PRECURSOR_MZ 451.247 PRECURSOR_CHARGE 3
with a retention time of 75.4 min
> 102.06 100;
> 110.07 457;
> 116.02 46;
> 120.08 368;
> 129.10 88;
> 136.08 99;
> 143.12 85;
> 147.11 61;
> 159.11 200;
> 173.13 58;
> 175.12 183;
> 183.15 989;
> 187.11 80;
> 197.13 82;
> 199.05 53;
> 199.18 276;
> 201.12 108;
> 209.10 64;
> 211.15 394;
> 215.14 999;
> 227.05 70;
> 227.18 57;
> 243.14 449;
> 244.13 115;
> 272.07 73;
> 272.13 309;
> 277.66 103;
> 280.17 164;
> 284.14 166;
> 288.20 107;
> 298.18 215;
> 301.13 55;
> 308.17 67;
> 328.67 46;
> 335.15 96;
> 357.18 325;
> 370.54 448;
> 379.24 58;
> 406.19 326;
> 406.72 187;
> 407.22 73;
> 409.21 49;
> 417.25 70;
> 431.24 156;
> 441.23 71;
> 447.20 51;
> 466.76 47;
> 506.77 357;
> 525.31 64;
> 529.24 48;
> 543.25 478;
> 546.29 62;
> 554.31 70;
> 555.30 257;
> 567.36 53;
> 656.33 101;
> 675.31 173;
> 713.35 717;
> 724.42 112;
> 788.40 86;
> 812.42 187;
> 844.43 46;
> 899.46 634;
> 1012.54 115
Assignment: IEPLSVGIHAC[+57.0215]R
ID confidence: 0.99
Lower-ranked matches: none
Modified residues: carbamidomethylation on C11 | Bonds covered: 10 of 11 | From protein: Sorbitol dehydrogenase (SORD, Q00796) | Residues: 155-166 | Residues whose order the peaks leave open: I1-E2
Marked peaks:
> 102.06 100 immonium E;
> 110.07 457 immonium H;
> 116.02 46 ?;
> 120.08 368 ?;
> 129.10 88 ?;
> 136.08 99 ?;
> 143.12 85 ?;
> 147.11 61 ?;
> 159.11 200 int(SV-CO);
> 173.13 58 int(LS-CO);
> 175.12 183 y1;
> 183.15 989 int(PL-CO);
> 187.11 80 int(SV);
> 197.13 82 ?;
> 199.05 53 ?;
> 199.18 276 ?;
> 201.12 108 int(LS);
> 209.10 64 int(HA);
> 211.15 394 int(PL);
> 215.14 999 a2;
> 227.05 70 ?;
> 227.18 57 ?;
> 243.14 449 b2;
> 244.13 115 int(SVG);
> 272.07 73 ?;
> 272.13 309 y4^2;
> 277.66 103 ?;
> 280.17 164 int(PLS-H2O);
> 284.14 166 ?;
> 288.20 107 ?;
> 298.18 215 int(PLS);
> 301.13 55 ?;
> 308.17 67 int(GIH);
> 328.67 46 y5^2;
> 335.15 96 y2;
> 357.18 325 y6^2;
> 370.54 448 y10^3;
> 379.24 58 ?;
> 406.19 326 y3;
> 406.72 187 y7^2;
> 407.22 73 ?;
> 409.21 49 ?;
> 417.25 70 ?;
> 431.24 156 ?;
> 441.23 71 y8-H2O^2;
> 447.20 51 ?;
> 466.76 47 ?;
> 506.77 357 y9^2;
> 525.31 64 ?;
> 529.24 48 ?;
> 543.25 478 y4;
> 546.29 62 y10-H2O^2;
> 554.31 70 ?;
> 555.30 257 y10^2;
> 567.36 53 ?;
> 656.33 101 y5;
> 675.31 173 ?;
> 713.35 717 y6;
> 724.42 112 ?;
> 788.40 86 ?;
> 812.42 187 y7;
> 844.43 46 ?;
> 899.46 634 y8;
> 1012.54 115 y9

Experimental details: The analysed material came from Homo sapiens. Fragmentation = HCD.